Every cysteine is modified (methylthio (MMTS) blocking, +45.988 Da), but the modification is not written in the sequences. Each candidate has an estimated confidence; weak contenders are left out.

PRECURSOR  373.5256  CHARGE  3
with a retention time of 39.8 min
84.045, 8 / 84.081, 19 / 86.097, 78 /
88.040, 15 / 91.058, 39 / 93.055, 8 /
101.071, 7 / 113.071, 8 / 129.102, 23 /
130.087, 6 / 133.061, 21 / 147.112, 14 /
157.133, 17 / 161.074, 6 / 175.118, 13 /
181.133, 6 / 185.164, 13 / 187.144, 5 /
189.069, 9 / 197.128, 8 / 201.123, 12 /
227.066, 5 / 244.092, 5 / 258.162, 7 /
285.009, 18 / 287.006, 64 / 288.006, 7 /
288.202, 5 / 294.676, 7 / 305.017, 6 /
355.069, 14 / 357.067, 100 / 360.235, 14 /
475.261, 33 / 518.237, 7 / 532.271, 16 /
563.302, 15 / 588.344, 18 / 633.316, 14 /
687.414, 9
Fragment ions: immonium Q-NH3 at 84.045 | immonium K-NH3 at 84.081 | immonium L/I at 86.097 | a1 at 88.040 | immonium Q at 101.071 | y1 at 175.118 | b2-NH3 at 227.066 | b2 at 244.092 | y5++ at 294.676 | y3 at 360.235 | y4 at 475.261 | y5 at 588.344 | y6 at 687.414
Best hit: DQGMVIN(deam)GKR
How sure: 0.99
Precursor error: -0.0 ppm
Matched intensity: 33%
Cleavages seen: 6 of 9
Protein: Protein transport protein SEC61 (SEC61, P32915)
Protein positions: 397-406
Protein's organism: Saccharomyces cerevisiae

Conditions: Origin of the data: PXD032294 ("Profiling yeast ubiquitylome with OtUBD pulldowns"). The sample material stems from Saccharomyces cerevisiae. enzyme=trypsin. MS/MS acquired on Q Exactive.